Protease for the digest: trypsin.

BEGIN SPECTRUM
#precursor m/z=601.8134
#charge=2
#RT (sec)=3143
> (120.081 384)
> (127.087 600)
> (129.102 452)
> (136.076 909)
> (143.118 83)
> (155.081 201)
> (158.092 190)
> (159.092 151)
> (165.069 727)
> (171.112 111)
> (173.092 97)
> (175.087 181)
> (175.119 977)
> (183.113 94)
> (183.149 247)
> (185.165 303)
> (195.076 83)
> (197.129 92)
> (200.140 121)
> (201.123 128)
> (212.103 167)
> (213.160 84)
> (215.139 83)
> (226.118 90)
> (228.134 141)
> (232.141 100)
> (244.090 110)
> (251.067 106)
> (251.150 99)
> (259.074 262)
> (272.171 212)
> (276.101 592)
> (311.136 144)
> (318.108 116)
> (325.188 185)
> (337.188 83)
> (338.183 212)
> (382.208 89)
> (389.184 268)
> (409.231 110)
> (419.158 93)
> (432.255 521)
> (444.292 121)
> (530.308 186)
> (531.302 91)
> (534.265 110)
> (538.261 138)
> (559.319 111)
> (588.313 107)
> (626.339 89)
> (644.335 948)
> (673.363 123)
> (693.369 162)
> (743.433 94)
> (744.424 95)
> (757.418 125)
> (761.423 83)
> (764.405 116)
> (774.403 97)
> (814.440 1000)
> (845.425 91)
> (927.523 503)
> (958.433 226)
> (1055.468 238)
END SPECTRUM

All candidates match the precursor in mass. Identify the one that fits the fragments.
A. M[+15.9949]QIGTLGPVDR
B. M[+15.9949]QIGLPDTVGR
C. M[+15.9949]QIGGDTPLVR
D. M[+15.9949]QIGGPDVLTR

Option B. How many b and y ions match? 6 for A, 9 for B, 6 for C and 6 for D.

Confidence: 0.99
What each peak is: 175.119 y1 +R, 232.141 y2 +G, 432.255 y4 +TV, 644.335 y6 +PD, 757.418 y7 +L, 814.440 y8 +G, 927.523 y9 +I, 276.101 b2 +M[+15.9949]Q, 389.184 b3 +I, 158.092 y1-NH3, 212.103 b2-CH4SO, 259.074 b2-NH3, 325.188 b3-CH4SO, 382.208 b4-CH4SO